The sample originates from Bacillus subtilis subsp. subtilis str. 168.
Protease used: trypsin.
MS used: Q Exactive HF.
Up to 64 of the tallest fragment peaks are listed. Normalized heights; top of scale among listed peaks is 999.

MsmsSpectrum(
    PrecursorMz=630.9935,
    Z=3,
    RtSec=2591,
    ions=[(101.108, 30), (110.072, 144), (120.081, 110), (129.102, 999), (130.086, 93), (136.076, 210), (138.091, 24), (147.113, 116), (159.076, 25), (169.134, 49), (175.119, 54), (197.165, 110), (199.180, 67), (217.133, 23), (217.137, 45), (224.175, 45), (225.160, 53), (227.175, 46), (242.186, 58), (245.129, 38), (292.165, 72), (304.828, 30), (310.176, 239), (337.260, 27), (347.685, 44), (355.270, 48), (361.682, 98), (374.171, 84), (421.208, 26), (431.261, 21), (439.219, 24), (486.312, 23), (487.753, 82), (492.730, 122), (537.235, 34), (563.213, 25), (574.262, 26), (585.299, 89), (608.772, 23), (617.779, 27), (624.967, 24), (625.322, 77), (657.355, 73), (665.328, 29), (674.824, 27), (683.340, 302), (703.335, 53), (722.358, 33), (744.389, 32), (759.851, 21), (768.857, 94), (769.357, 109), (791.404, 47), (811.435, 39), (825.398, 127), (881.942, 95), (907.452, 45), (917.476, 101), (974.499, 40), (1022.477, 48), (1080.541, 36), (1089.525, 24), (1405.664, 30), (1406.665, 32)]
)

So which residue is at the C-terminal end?
Lysine, symbol K.

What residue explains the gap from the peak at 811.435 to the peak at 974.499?
The spacing of 163.064 matches tyrosine (Y), whose residue mass is 163.063.

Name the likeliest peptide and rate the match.
- KLIMGTSADYKPFEYK: 0.99

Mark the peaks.
  101.108 a_1
  120.081 immonium F
  129.102 y_1-H2O
  130.086 y_1-NH3
  136.076 immonium Y
  147.113 y_1
  159.076 int. GT
  169.134 b_3-H2O 2+
  199.180 int. LI-CO
  217.133 int. PF-CO
  224.175 b_2-H2O
  225.160 b_2-NH3
  227.175 int. LI
  242.186 b_2
  245.129 int. PF
  292.165 y_2-H2O
  310.176 y_2
  337.260 b_3-H2O
  355.270 b_3
  374.171 int. PFE
  421.208 y_3-H2O
  439.219 y_3
  486.312 b_4
  487.753 y_7 2+
  537.235 int. PFEY
  625.322 p-NH3 3+
  665.328 y_5-H2O
  674.824 y_11 2+
  683.340 y_5
  703.335 y_12 2+
  759.851 y_13-H2O 2+
  768.857 y_13 2+
  769.357 y_13 2+ isotope
  791.404 b_14 2+
  811.435 y_6
  825.398 y_14 2+
  881.942 y_15 2+
  917.476 b_9
  974.499 y_7
  1080.541 b_10
  1089.525 y_8
  1405.664 y_12
  1406.665 y_12 isotope

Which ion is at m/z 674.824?
Peak at m/z 674.824, assigned y_11 2+: the last 11 residues (TSADYKPFEYK), charge 2+.

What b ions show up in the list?
b2, b3, b4, b9, b10 and b14.

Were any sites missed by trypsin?
Cleavage did not occur after K1; the total is 1.